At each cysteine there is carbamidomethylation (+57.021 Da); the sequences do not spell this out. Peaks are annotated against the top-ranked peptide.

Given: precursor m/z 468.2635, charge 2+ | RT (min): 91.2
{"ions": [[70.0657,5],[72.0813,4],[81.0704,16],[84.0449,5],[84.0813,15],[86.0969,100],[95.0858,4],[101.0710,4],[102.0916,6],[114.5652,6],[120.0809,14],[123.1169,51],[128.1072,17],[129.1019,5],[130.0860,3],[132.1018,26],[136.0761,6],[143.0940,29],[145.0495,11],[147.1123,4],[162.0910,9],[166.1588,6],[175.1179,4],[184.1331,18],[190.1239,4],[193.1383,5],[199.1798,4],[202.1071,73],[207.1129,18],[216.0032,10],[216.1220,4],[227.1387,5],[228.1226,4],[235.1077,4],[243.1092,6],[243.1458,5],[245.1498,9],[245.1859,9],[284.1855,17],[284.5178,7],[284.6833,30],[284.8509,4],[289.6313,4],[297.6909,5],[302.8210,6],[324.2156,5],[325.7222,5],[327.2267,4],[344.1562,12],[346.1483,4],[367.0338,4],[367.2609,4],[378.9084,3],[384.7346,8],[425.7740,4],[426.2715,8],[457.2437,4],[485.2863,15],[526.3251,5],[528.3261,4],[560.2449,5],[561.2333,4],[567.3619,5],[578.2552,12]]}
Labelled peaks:
132.10 y1 +L
245.19 y2 +I
235.11 b2 +SF
578.26 b5 +TNQ
560.24 b5-H2O
561.23 b5-NH3
207.11 a2
344.16 internal TNQ
457.24 internal TNQI
84.04 immonium Q-NH3
86.10 immonium L/I
101.07 immonium Q
120.08 immonium F
Rank 1: SFTNQIIL
How sure: 98%
Monoisotopic mass: 934.5124 Da
Mass error: +0.1 ppm
Explained intensity: 30%
Cleavages seen: 4 of 7
Protein match: Mannose-1-phosphate guanylyltransferase regulatory subunit alpha (Gmppa, Q922H4)
Taxon: Mus musculus
Neutral mass: 934.512 Da
Residues the ladder does not order: S1-F2, T3-Q5

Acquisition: Origin (species): Mus musculus. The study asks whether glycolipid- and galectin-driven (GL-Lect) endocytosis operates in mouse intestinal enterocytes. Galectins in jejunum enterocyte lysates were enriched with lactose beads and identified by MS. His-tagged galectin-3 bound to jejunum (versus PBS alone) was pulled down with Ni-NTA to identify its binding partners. Sample conditions: strain: C57BL/6; material: jejunum enterocytes. Proteins were cut into peptides with trypsin. Fragmentation type: HCD.